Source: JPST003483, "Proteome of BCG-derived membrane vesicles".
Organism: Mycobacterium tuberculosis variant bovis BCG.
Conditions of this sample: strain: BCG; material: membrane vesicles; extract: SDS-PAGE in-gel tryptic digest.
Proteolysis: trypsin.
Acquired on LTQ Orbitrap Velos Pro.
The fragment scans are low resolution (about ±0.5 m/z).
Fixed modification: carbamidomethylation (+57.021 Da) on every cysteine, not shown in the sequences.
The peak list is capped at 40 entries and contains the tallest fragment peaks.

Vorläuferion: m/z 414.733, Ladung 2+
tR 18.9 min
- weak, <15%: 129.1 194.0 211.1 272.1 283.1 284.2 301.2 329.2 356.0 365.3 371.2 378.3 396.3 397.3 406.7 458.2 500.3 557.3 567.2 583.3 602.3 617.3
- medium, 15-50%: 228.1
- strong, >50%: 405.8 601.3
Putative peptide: VQTEVPR
Assignment confidence: 0.99
Elemental formula: C35H61N11O12
Theoretical neutral mass: 827.4501 Da
Intensity explained: 82%
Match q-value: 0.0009
Protein match: Putative isocitrate lyase subunit B (aceAb, O07717)
Organism: Mycobacterium tuberculosis
Termini: one end was not made by the enzyme
Stretches of unproven order: P6-R7
Ions assigned: 272.1 [y2], 371.2 [y3], 500.3 [y4], 601.3 [y5], 365.3 [y6²⁺], 228.1 [b2], 329.2 [b3], 458.2 [b4], 557.3 [b5], 583.3 [y5-H2O], 211.1 [b2-NH3], 405.8 [precursor-H2O²⁺], 602.3 [y5 13C]